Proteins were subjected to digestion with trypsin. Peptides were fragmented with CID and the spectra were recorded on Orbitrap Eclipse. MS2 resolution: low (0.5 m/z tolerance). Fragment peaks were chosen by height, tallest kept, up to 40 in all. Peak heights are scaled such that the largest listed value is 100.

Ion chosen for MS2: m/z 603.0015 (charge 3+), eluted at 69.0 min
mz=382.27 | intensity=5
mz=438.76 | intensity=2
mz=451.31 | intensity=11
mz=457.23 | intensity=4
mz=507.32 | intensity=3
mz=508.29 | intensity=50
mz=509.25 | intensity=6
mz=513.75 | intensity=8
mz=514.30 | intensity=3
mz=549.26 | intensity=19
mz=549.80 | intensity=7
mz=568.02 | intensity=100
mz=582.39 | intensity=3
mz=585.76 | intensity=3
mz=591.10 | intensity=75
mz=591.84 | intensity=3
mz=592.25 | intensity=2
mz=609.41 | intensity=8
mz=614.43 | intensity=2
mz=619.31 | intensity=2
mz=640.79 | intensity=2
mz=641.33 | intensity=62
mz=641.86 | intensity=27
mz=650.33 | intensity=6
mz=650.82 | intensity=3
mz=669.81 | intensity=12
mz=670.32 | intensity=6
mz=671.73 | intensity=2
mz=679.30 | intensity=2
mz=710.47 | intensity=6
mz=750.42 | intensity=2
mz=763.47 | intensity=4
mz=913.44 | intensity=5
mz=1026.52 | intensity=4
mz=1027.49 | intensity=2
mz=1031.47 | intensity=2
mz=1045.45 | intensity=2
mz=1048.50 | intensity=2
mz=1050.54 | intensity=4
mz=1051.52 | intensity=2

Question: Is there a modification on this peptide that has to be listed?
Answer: Yes. Modification(s): a TMTpro tag on the N-terminus, carbamidomethylation on C1 and a TMTpro tag on K11.

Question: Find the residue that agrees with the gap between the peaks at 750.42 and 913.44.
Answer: The distance between the peaks is 163.02, which fits the residue mass of tyrosine (Y), 163.06.

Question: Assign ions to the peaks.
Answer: 451.31 is y_1+ +K[TMTpro] | 508.29 is y_2+ +G | 609.41 is y_3+ +T | 710.47 is y_4+ +T | 679.30 is b_3+ +[TMTpro]-C[Carbamidomethyl]VD | 750.42 is b_4+ +A | 913.44 is b_5+ +Y | 457.23 is b_5++ | 1026.52 is b_6+ +L | 513.75 is b_6++ | 549.26 is b_7++ +A | 650.33 is b_9++ +TT | 763.47 is y_5-H2O+ | 382.27 is y_5-H2O++ | 438.76 is y_6-H2O++ | 591.10 is b_8-H2O++ | 641.33 is b_9-H2O++ | 669.81 is b_10-H2O++ | 509.25 is y_2+ isotope | 1027.49 is b_6+ isotope

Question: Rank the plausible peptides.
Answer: [TMTpro]-C[Carbamidomethyl]VDAYLATTGK[TMTpro]
Confidence: 99%

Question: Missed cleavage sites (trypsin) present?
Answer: Zero.